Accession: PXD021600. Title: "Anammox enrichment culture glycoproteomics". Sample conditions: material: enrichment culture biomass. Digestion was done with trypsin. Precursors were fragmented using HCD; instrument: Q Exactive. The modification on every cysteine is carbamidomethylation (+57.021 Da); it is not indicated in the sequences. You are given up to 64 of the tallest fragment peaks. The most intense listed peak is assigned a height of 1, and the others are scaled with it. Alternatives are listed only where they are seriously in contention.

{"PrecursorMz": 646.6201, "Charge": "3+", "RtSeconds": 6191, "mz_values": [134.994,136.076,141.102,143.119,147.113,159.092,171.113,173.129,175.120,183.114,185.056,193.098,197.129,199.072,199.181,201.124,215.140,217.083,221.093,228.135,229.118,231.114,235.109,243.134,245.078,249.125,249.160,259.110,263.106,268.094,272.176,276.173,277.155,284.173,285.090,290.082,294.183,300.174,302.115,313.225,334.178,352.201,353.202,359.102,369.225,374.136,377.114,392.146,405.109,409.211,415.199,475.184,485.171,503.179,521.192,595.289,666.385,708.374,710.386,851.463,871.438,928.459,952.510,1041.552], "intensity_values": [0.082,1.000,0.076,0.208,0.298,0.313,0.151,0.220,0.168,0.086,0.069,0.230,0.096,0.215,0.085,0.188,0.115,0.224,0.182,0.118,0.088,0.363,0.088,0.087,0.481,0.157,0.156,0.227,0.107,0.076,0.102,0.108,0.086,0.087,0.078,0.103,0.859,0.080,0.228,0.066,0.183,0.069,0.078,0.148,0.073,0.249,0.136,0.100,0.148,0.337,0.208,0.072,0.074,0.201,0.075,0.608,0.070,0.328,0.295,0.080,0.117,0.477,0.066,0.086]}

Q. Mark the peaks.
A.
* 136.076 = imm(Y)
* 294.183 = y2
* 595.289 = y4
* 245.078 = internal DE
* 928.459 = y7
* 409.211 = y3
* 708.374 = y5
* 159.092 = imm(W)
* 147.113 = y1
* 374.136 = b3-18
* 193.098 = internal GY-28
* 302.115 = internal WD
* 259.110 = b2-18
* 217.083 = internal SE
* 199.072 = internal SE-18
* 143.119 = internal IG-28
* 415.199 = internal IWD
* 503.179 = b4-18
* 334.178 = internal IGY
* 221.093 = internal GY
* 249.125 = a2
* 171.113 = internal IG
* 359.102 = internal ECS-18
* 405.109 = internal DEC
* 377.114 = internal ECS
* 871.438 = y6
* 215.140 = internal EI-28
* 276.173 = y2-18
* 263.106 = internal FD
* 290.082 = internal EC
* 272.176 = internal IW-28
* 392.146 = b3
* 235.109 = internal FD-28
* 243.134 = internal EI
* 277.155 = y2-17
* 1041.552 = y8
* 300.174 = internal IW
* 521.192 = b4

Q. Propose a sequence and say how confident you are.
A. EFDECSEIGYIWDFK (0.90)

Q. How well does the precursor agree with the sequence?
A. A theoretical m/z of 646.6136 puts the error at +10.1 ppm.

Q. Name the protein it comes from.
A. Uncharacterized protein (KsCSTR_28180, Q1Q0T5, Kuenenia stuttgartiensis), residues 49 to 63.

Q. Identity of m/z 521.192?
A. m/z 521.192 is labelled b4, which refers to the first 4 residues (EFDE), charge 1+.

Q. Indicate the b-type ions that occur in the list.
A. b3 and b4.